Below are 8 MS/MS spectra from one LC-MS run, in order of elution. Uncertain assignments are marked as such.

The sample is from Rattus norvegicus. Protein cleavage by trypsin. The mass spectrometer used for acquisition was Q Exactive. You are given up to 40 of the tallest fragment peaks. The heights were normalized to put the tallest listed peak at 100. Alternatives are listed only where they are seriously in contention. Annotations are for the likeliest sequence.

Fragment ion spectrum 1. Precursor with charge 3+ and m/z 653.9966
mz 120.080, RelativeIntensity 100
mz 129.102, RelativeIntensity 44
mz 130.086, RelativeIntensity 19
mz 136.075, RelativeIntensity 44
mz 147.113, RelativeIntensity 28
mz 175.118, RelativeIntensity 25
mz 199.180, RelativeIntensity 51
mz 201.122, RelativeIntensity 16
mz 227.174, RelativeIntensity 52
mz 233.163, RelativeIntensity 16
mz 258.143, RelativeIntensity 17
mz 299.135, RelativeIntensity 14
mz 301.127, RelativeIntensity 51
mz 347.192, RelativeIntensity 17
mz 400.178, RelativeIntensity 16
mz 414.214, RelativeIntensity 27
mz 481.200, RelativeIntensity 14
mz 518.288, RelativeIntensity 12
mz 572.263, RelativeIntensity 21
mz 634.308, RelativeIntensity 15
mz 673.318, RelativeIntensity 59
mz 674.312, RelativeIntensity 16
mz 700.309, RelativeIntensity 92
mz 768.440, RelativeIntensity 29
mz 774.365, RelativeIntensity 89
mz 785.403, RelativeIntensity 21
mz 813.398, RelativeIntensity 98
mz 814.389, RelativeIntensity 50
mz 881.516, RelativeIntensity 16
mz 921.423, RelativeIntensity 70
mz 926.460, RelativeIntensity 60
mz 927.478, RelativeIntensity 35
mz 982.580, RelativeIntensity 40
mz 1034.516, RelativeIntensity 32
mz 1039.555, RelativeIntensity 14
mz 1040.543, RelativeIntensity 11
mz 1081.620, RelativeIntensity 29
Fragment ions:
- 147.11: y1 +K
- 347.19: y3 +AE
- 572.26: y6 +D[Dehydrated]GA
- 673.32: y7 +T
- 774.37: y8 +T
- 921.42: y9 +F
- 1034.52: y10 +L
- 301.13: b2 +YH
- 414.21: b3 +L
- 700.31: b6 +GND
- 813.40: b7 +I
- 926.46: b8 +I
- 1039.56: b9 +L
- 129.10: y1-H2O
- 130.09: y1-NH3
- 258.14: y2-H2O
- 199.18: internal-II-CO
- 227.17: internal-II
- 120.08: immonium F
- 136.08: immonium Y
Top hit: YHLGNDIILFTTD[Dehydrated]GAAEK
Match probability: 90%

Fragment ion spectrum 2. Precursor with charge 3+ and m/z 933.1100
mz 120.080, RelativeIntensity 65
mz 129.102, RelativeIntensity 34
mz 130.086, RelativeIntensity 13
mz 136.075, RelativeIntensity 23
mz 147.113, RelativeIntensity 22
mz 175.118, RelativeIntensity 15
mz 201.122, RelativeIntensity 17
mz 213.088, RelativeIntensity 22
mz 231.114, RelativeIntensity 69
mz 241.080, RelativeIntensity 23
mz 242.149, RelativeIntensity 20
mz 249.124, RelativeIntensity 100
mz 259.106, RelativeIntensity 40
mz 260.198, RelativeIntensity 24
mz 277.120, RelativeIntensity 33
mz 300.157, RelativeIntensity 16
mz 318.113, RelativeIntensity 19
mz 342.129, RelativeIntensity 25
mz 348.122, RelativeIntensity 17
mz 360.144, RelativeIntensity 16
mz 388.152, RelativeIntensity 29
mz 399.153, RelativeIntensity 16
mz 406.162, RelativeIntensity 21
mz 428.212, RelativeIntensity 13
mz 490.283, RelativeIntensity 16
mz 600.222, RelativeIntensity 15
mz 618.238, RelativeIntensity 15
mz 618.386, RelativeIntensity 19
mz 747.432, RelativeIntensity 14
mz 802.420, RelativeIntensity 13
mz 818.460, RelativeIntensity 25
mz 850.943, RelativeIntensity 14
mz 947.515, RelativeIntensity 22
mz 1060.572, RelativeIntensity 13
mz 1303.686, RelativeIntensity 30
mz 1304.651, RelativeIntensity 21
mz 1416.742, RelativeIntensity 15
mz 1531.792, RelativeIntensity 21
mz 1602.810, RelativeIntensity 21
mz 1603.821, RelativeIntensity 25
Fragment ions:
- 147.11: y1 +K
- 260.20: y2 +L
- 490.28: y4 +TE
- 618.39: y5 +K
- 747.43: y6 +E
- 818.46: y7 +A
- 947.52: y8 +E
- 1060.57: y9 +L
- 1303.69: y11 +DQ
- 1416.74: y12 +I
- 1531.79: y13 +D
- 1602.81: y14 +A
- 277.12: b2 +EF
- 406.16: b3 +E
- 129.10: y1-H2O
- 130.09: y1-NH3
- 259.11: b2-H2O
- 388.15: b3-H2O
- 618.24: b5-H2O
- 249.12: a2
- 242.15: internal-LQ
- 300.16: internal-DAL
- 318.11: internal-MDA
- 342.13: internal-EET-H2O
- 348.12: internal-TMD
- 360.14: internal-EET
- 428.21: internal-DALQ
- 120.08: immonium F
- 1603.82: y14 13C
Top hit: EFEETMDALQADIDQLEAEKTELK via the M+1 peak
Match probability: 98%

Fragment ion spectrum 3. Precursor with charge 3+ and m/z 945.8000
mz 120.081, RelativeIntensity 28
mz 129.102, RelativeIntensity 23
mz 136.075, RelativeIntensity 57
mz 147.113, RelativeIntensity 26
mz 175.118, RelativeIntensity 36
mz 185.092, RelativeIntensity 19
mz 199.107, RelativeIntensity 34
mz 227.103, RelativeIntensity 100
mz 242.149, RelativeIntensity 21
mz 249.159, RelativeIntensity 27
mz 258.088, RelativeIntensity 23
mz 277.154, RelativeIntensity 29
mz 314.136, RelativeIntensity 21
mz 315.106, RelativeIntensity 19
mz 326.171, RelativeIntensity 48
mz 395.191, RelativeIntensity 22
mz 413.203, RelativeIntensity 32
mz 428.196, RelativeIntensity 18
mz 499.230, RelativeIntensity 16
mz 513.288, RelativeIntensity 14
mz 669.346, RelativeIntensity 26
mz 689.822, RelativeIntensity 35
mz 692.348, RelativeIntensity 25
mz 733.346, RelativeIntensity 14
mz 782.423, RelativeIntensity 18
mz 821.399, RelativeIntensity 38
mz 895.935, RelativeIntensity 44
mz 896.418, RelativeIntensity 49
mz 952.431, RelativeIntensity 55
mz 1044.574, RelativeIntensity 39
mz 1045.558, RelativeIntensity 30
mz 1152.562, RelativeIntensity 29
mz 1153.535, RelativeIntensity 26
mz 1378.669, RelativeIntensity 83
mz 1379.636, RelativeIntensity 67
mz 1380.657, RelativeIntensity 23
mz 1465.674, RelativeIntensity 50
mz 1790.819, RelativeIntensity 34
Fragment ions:
- 175.12: y1 +R
- 692.35: y6
- 821.40: y7 +E
- 952.43: y8 +M
- 1152.56: y10 +SI
- 1378.67: y12 +PE
- 689.82: y12++
- 1465.67: y13 +S
- 733.35: y13++
- 1790.82: y16 +PEV
- 895.94: y16++
- 428.20: b4
- 669.35: b6 +LQ
- 782.42: b7 +L
- 1044.57: b9 +YV
- 185.09: internal-SP
- 199.11: internal-PE-CO
- 227.10: internal-PE
- 242.15: internal-LQ
- 249.16: internal-LY-CO
- 277.15: internal-LY
- 314.14: internal-SPE
- 326.17: internal-VPE
- 413.20: internal-PEVS
- 499.23: internal-PC[Carbamidomethyl]LQ
- 136.08: immonium Y
Top hit: LGPC[Carbamidomethyl]LQLYVPEVSPESIMEC[Carbamidomethyl]ATGKR via the M+1 peak
Match probability: 90%

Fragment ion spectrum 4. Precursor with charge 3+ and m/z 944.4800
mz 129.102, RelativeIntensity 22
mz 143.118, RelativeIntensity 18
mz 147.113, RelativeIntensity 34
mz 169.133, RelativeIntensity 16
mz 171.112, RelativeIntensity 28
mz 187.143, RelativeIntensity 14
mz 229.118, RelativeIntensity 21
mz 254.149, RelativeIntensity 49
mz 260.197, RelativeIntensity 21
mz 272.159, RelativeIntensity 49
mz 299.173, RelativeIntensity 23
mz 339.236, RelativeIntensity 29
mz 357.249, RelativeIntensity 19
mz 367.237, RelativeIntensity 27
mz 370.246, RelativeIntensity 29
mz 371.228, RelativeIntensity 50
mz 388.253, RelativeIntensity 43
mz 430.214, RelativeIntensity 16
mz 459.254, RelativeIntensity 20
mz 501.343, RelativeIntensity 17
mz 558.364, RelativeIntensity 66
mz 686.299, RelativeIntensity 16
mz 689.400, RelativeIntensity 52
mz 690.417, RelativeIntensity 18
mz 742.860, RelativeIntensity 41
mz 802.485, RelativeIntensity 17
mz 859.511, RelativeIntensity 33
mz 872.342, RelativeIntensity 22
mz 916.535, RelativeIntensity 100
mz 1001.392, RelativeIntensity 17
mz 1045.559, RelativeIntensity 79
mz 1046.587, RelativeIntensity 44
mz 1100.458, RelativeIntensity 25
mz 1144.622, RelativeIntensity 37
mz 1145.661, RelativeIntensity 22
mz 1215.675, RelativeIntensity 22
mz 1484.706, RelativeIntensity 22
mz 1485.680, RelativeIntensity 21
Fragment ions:
- 147.11: y1 +K
- 260.20: y2 +I
- 388.25: y3 +Q
- 501.34: y4 +I
- 558.36: y5 +G
- 689.40: y6 +M
- 802.49: y7 +I
- 859.51: y8 +G
- 916.54: y9 +G
- 1045.56: y10 +E
- 1144.62: y11 +V
- 1215.68: y12 +A
- 171.11: b2 +LG
- 272.16: b3 +T
- 1484.71: b14
- 742.86: b14++
- 129.10: y1-H2O
- 370.25: y3-H2O
- 371.23: y3-NH3
- 254.15: b3-H2O
- 367.24: b4-H2O
- 143.12: a2
- 229.12: internal-VE
- 299.17: internal-GIQ
- 430.21: internal-MGIQ
Top hit: LGTIVEDAGHSFQEMAVEGGIMGIQIK via the M+1 peak
Match probability: 99%

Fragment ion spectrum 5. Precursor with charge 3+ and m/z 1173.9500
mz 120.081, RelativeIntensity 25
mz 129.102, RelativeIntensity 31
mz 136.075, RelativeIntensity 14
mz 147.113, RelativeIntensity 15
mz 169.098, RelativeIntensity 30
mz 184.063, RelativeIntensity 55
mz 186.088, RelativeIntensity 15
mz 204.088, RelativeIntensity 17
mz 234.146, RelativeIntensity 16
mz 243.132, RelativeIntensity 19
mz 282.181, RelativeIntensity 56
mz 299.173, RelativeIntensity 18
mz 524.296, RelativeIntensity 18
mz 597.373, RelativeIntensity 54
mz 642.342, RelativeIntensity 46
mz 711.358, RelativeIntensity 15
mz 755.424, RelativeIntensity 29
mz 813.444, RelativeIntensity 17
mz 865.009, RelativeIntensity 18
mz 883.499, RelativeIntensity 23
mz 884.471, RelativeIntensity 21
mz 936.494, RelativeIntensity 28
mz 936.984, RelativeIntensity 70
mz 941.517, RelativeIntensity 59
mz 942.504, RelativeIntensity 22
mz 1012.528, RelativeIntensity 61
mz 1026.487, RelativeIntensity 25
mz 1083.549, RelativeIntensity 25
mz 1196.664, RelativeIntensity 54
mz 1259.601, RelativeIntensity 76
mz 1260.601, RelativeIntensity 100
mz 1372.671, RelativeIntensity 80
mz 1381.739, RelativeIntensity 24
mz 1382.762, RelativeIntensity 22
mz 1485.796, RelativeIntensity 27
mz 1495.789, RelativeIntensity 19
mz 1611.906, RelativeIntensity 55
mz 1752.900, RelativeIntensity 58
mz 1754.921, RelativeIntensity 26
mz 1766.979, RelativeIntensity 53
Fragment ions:
- 147.11: y1 +K
- 234.15: y2 +S
- 597.37: y5 +HLL
- 813.44: y7 +TD
- 884.47: y8 +A
- 941.52: y9 +G
- 1259.60: y12 +SC[Carbamidomethyl]A
- 1372.67: y13 +I
- 1485.80: y14 +L
- 1766.98: y17 +PAL
- 642.34: b6
- 755.42: b7 +I
- 883.50: b8 +Q
- 1012.53: b9 +E
- 1083.55: b10 +A
- 1196.66: b11 +L
- 1381.74: b13 +GQ
- 1752.90: b16 +LEE
- 129.10: y1-H2O
- 169.10: internal-PA
- 186.09: internal-GQ
- 243.13: internal-EL
- 282.18: internal-PAL
- 299.17: internal-LGQ
- 1260.60: y12 13C
Top hit: KAAELEIQEALGQLEEPALLISC[Carbamidomethyl]AGATDHLLSK via the M+1 peak
Match probability: 99%

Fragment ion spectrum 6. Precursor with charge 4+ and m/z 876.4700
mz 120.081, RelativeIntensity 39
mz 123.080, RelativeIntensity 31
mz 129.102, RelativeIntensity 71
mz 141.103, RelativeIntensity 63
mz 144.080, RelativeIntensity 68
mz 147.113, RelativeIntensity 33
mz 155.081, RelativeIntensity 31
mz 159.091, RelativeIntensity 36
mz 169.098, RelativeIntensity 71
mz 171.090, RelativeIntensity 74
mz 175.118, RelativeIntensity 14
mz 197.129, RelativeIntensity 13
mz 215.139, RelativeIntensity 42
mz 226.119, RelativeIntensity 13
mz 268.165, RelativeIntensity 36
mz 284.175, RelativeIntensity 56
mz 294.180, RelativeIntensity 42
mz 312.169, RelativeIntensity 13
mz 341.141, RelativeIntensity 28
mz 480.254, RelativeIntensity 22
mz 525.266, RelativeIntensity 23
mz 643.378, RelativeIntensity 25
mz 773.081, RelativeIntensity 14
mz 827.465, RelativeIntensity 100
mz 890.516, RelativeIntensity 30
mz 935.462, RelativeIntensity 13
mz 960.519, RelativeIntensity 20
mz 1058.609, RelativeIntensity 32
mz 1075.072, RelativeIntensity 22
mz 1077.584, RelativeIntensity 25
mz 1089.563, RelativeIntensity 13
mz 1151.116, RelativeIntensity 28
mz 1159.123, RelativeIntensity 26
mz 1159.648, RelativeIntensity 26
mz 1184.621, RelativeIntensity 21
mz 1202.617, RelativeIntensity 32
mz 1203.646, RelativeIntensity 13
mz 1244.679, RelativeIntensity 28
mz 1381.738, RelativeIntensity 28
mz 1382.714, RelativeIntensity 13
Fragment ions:
- 147.11: y1 +K
- 294.18: y2 +F
- 480.25: y3 +W
- 890.52: y7
- 1058.61: y9 +PA
- 1244.68: y11 +GE
- 1381.74: y12 +H
- 284.18: b5++
- 935.46: b8 +HC[Carbamidomethyl]A
- 1089.56: b10 +PG
- 1202.62: b11 +I
- 129.10: y1-H2O
- 1184.62: b11-H2O
- 215.14: a2
- 226.12: internal-APG
- 268.17: internal-PGI
- 120.08: immonium F
- 159.09: immonium W
Top hit: ELKPVHC[Carbamidomethyl]APGIPAVFEYLVHGEPAPTVLWFK via the M+1 peak
Match probability: 90%

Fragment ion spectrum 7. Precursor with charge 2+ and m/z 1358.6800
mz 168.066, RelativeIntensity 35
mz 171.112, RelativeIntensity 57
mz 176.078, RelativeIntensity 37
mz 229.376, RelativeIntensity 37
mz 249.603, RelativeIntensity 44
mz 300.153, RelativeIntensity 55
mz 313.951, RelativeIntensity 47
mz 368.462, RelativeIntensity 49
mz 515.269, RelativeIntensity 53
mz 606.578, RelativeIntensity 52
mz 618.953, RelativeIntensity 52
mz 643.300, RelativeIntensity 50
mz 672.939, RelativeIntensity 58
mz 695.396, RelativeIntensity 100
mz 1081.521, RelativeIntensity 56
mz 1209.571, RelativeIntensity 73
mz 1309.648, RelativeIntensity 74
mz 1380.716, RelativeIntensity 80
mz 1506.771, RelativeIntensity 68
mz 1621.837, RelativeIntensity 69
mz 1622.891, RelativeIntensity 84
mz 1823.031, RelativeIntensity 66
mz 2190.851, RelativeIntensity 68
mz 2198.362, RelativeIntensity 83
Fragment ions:
- 695.40: y7
- 1081.52: y11
- 171.11: b2 +AV
- 300.15: b3 +E
- 643.30: b7
Top hit: AVEASNAYSSILQAVQAAEDAAGHALR via the M+3 peak
Match probability: 45%
Close rivals: AVEASNAYSSILQAVQ[Deamidated]AAEDAAGHALR via the M+2 peak, probability 5%; AVEASNAYSSILQ[Deamidated]AVQAAEDAAGHALR via the M+2 peak, probability 5%

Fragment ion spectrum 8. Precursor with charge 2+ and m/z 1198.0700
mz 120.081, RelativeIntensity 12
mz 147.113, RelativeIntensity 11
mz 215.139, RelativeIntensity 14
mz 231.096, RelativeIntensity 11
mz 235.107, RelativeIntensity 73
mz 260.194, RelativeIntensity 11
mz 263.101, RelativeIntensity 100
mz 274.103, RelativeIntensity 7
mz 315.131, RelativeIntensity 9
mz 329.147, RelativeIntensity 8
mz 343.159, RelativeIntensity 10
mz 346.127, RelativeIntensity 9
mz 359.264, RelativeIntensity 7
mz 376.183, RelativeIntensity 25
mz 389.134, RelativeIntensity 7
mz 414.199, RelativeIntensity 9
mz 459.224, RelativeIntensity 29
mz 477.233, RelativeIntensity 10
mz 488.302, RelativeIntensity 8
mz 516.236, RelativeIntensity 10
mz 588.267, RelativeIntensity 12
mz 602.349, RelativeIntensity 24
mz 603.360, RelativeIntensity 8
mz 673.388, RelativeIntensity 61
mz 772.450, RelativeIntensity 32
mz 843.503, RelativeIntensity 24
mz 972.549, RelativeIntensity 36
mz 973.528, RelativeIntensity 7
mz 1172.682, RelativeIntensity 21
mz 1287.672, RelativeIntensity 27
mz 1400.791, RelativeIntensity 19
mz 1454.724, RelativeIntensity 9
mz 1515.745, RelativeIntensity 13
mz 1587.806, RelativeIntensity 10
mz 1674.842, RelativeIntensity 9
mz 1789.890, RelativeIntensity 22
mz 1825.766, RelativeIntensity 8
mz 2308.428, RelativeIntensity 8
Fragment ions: no ion series assigned
Top hit: unassigned